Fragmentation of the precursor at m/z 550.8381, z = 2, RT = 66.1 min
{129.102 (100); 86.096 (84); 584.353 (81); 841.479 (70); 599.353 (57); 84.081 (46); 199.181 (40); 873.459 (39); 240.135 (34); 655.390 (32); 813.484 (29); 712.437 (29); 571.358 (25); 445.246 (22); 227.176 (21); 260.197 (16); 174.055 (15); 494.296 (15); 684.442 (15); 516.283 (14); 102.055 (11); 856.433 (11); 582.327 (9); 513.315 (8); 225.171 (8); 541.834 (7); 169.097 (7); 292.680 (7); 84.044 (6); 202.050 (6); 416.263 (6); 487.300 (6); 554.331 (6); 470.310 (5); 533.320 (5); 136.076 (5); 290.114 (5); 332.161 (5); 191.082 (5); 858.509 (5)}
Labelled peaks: [(260.197, "y(2) +LK"), (494.296, "y(8)++"), (227.176, "b(2) +IL"), (470.310, "b(4) +RS"), (712.437, "b(6) +IE"), (841.479, "b(7) +E"), (129.102, "y(1)-H2O"), (199.181, "a(2)"), (684.442, "a(6)"), (813.484, "a(7)"), (541.834, "precursor-H2O++"), (84.044, "imm(E-H2O)"), (84.081, "imm(K-NH3)"), (86.096, "imm(L/I)"), (102.055, "imm(E)")]
Candidates:
1) ILRSIEELK: 0.35
2) RLLSEIEKL: 0.30
3) LLSRLEEKI: 0.15
Observed mass: 1099.662 Da

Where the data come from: This one is from Homo sapiens. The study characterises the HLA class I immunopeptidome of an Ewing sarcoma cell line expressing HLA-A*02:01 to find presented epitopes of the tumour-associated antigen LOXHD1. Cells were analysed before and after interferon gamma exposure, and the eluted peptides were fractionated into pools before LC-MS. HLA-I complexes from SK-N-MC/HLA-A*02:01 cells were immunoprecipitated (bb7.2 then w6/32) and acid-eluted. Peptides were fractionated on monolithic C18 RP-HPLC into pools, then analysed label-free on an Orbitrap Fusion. Sample conditions: run type: fraction series; strain: SK-N-MC expressing HLA-A*02:01; material: cells; health: Ewing sarcoma; treatment: interferon gamma; dose: 100 IU/mL; time: 24 h; extract: HLA class I peptides (bb7.2 immunoprecipitation); fraction: 5. No protease was added before measurement. The measurements used Orbitrap Fusion as the mass spectrometer and HCD for fragmentation.